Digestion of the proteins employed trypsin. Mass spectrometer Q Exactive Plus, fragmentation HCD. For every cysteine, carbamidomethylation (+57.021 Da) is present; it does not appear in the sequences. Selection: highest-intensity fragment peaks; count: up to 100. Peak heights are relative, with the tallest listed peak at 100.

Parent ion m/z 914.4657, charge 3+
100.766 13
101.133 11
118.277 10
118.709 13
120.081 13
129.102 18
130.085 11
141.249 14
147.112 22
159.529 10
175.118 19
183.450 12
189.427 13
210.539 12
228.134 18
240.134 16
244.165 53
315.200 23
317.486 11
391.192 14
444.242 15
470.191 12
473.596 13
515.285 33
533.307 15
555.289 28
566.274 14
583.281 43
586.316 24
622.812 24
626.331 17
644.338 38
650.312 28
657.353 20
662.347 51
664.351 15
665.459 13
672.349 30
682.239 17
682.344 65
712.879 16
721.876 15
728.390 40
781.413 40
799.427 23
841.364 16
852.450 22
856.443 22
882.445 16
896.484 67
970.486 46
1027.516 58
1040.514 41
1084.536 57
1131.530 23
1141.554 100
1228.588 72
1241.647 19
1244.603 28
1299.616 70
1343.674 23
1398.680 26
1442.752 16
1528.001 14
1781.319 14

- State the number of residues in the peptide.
  33 residues.

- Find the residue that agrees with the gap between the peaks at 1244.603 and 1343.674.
  A residue mass of 99.068, that of valine (V), matches the observed gap of 99.071.

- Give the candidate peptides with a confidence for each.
  EKFASVPSGGGGGIVVASGGGGGGAAAAAEAPK - 0.99

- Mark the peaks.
  1141.55 [y15] | 1228.59 [y16] | 1299.62 [y17] | 1027.52 [y13] | 1084.54 [y14] | 244.17 [y2] | 662.35 [b6] | 970.49 [y12] | 1040.51 [y27^2] | 728.39 [y8] | 781.41 [y9-H2O] | 644.34 [b6-H2O] | 515.29 [y5] | 672.35 [b15^2] | 1244.60 [b14] | 650.31 [y17^2] | 1398.68 [y18] | 586.32 [y6] | 622.81 [b14^2] | 1131.53 [b13] | 1343.67 [b15] | 799.43 [y9] | 315.20 [y3] | 856.44 [y10] | 147.11 [y1] | 657.35 [y7] | 228.13 [GGI internal] | 129.10 [y1-H2O] | 712.88 [b16-H2O^2] | 1442.75 [b16] | 240.13 [b2-H2O] | 882.45 [y23-H2O^2] | 444.24 [y4] | 721.88 [b16^2] | 566.27 [b13^2] | 120.08 [imm. F] | 130.09 [y1-NH3]